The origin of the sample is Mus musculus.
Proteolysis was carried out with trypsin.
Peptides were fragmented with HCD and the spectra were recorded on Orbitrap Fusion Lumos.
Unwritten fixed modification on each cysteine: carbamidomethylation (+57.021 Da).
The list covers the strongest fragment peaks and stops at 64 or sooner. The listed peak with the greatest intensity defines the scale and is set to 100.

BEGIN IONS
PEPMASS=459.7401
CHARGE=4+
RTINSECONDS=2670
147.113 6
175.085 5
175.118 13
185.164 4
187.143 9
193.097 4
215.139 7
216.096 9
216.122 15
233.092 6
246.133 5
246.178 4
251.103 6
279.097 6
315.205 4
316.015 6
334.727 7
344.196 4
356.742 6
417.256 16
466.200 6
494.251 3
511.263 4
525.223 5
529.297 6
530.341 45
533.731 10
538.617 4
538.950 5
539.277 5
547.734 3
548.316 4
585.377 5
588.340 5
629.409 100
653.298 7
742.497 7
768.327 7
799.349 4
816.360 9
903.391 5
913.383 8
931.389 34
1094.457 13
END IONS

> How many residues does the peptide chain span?
Its length is 15 residues.

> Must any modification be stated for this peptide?
Yes. To report: a diglycine remnant of ubiquitin on K14.

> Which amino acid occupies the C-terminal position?
R (arginine).

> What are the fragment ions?
y1+ = 175.118, int. TN = 216.096, a2+ = 251.103, b2+ = 279.097, y4++ = 315.205, y2+ = 417.256, b9++ = 466.200, y3+ = 530.341, b10++ = 547.734, y4+ = 629.409, y5+ = 742.497, b8-H2O+ = 799.349, a9+ = 903.391, b9-H2O+ = 913.383, b9+ = 931.389, b10+ = 1094.457

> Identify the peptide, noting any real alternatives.
- YDGGSHVTNYIVLK(gg)R (99%)

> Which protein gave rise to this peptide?
Titin (Ttn, A2ASS6), residues 28385 to 28399.

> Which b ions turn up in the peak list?
b2, b9 and b10.

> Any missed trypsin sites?
No missed cleavages.